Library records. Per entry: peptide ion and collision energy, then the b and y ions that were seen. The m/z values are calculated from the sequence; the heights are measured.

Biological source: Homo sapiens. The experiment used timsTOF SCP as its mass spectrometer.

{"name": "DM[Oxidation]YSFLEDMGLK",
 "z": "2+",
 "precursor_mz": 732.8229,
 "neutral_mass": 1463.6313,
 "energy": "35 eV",
 "x": [263.070, 317.218, 426.133, 448.259, 513.165, 563.286, 692.328, 773.317, 805.412, 952.481, 1039.513, 1148.427, 1202.576],
 "relInt": [807, 1000, 371, 628, 686, 379, 464, 364, 564, 557, 500, 229, 486],
 "annotation": ["b2+", "y3+", "b3+", "y4+", "b4+", "y5+", "y6+", "b6+", "y7+", "y8+", "y9+", "b9+", "y10+"]}

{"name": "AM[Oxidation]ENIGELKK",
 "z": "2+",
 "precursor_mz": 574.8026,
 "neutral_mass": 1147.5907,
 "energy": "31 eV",
 "x": [275.208, 348.122, 388.292, 462.165, 517.334, 574.356, 575.249, 632.271, 687.440, 801.483, 930.525],
 "relInt": [923, 685, 531, 562, 685, 969, 877, 415, 1000, 346, 554],
 "annotation": ["y2+", "b3+", "y3+", "b4+", "y4+", "y5+", "b5+", "b6+", "y6+", "y7+", "y8+"]}

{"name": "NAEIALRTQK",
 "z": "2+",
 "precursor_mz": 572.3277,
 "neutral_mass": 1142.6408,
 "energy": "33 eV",
 "x": [315.130, 376.219, 428.214, 499.251, 532.320, 612.335, 645.404, 716.441, 768.436, 829.525, 869.484, 958.568, 997.543],
 "relInt": [549, 205, 539, 385, 390, 308, 621, 1000, 200, 969, 492, 533, 149],
 "annotation": ["b3+", "y3+", "b4+", "b5+", "y4+", "b6+", "y5+", "y6+", "b7+", "y7+", "b8+", "y8+", "b9+"]}

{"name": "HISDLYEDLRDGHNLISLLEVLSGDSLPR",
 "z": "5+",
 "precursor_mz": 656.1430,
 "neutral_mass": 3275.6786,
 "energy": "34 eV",
 "x": [453.209, 472.288, 587.315, 644.336, 731.368, 844.452, 863.491],
 "relInt": [1000, 829, 600, 495, 552, 552, 867],
 "annotation": ["b4+", "y4+", "y5+", "y6+", "y7+", "y8+", "y16++"]}